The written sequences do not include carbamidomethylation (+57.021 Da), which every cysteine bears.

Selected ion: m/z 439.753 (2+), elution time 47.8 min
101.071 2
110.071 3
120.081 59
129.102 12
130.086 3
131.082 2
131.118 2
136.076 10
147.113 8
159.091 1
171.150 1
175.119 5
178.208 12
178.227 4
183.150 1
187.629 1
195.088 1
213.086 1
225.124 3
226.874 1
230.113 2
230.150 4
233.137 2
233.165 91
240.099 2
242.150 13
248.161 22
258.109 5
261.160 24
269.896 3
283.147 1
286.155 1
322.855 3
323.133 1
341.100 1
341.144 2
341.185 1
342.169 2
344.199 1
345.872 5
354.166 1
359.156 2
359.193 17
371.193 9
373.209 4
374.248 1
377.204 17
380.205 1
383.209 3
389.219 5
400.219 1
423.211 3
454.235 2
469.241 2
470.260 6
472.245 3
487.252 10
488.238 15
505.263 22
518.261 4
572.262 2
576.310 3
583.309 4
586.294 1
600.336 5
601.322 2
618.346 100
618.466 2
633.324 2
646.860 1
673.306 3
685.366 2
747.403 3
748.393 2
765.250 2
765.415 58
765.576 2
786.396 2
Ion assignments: y(1) +K (147.113), y(2) +T (248.161), y(3) +E (377.204), y(4) +Q (505.263), y(5) +L (618.346), y(6) +F (765.415), y(6)^2+ (383.209), b(2) +LF (261.160), b(3) +L (374.248), y(1)-18 (129.102), y(1)-17 (130.086), y(2)-18 (230.150), y(3)-18 (359.193), y(4)-18 (487.252), y(4)-17 (488.238), y(5)-18 (600.336), y(5)-17 (601.322), y(6)-18 (747.403), y(6)-17 (748.393), a(2) (233.165), internal-QE-28 (230.113), internal-QE-18 (240.099), internal-LQ (242.150), internal-QE (258.109), internal-QET-18 (341.144), internal-QET (359.156), internal-LQE (371.193), internal-FLQ (389.219), internal-FLQE (518.261), immonium Q (101.071), immonium F (120.081)
Suggested sequence: LFLQETK
Certainty: 99%
Other candidates: none found
Elemental formula: C41H67N9O12
Bond coverage: 6 of 6
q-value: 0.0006
Observed mass: 877.491 Da
Order taken from the database: none
Another precursor seems to contribute: GDKVWVYPPEK, 3+, precursor 439.90. Ions: y(3) (373.209), b(4) (400.219), y(4) (470.260), y(5) (633.324), b(6) (685.366)

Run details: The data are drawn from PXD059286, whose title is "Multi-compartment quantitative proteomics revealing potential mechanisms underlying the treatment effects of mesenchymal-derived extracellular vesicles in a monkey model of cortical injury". Sample: Macaca mulatta. Sample conditions: material: depleted plasma; health: cortical injury of primary motor cortex; time: 14 days after injury (before second infusion). Proteolytic enzyme: trypsin. The peptide ions were fragmented by HCD; the mass spectrometer was Orbitrap Fusion Lumos.